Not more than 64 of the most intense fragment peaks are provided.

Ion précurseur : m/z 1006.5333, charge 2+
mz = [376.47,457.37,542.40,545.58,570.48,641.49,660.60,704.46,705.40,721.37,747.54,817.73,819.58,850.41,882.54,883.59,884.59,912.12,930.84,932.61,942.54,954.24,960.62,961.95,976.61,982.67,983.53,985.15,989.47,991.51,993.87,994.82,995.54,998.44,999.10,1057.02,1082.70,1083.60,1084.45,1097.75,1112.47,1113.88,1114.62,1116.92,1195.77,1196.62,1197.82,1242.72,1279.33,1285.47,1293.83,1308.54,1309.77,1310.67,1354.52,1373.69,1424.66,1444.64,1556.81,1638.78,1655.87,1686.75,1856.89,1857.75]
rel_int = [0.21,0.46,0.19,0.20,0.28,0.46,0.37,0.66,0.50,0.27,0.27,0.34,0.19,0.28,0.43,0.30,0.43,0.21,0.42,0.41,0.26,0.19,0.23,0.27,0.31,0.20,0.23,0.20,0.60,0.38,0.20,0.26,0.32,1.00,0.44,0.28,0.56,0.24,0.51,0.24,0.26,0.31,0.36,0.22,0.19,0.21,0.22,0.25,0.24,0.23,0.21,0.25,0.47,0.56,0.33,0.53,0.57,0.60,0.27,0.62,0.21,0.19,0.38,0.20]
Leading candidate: (+229.16)-EVMDLITVC(+57.02)C(+57.02)VSK(+229.16) (confidence 0.90)
PTMs: a TMT 6/10/11-plex tag on the N-terminus, carbamidomethylation on C9, carbamidomethylation on C10 and a TMT 6/10/11-plex tag on K13
Molecular formula: C80[13C]8H152N18[15N]2O26S3
Precursor error: -1.9 ppm
Intensity explained: 14%
Bond coverage: 5 of 12
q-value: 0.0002
Protein: Exportin-5 (XPO5, Q9HAV4)
Neutral mass: 2011.052 Da
Order not shown by the fragments: E1-D4, T7-V8, C9-S12
Ion assignments: [(376.47, "y1"), (704.46, "b4"), (817.73, "b5"), (882.54, "y5"), (883.59, "y5 13C"), (1082.70, "y7"), (1083.60, "y7 13C"), (1195.77, "y8")]

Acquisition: This one is from Homo sapiens. For digestion, trypsin was used. Setup: Orbitrap Fusion Lumos, CID. Fragments were measured at unit resolution, so match them within 0.5 m/z.